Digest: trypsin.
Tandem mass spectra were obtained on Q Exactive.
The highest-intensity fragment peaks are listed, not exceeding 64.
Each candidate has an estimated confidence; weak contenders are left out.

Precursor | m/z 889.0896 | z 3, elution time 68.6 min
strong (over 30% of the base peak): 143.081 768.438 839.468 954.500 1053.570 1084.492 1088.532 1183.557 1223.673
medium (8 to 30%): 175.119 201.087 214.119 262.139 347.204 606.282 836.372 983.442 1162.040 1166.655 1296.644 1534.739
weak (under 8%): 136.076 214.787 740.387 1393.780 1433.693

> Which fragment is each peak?
1084.492: y10+, 1183.557: y11+, 143.081: b2+, 1088.532: y20++, 836.372: y8+, 1296.644: y12+, 214.119: b3+, 983.442: y9+, 175.119: y1+, 606.282: y6+, 201.087: int. AE, 347.204: y3+, 1162.040: y21++, 1534.739: y14+, 1433.693: y13+

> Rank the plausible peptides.
#1 AAAEM[+15.9949]GEQLDVTHLVTFTQ[+0.9840]SGDTAR 98%

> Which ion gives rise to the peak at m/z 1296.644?
That's y12+ at m/z 1296.644, in other words the last 12 residues (LVTFTQSGDTAR), charge 1+.

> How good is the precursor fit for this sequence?
Calculated m/z: 889.0852; error: +5.0 ppm.

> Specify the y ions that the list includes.
y1, y3, y6, y8, y9, y10, y11, y12, y13, y14, y20 and y21.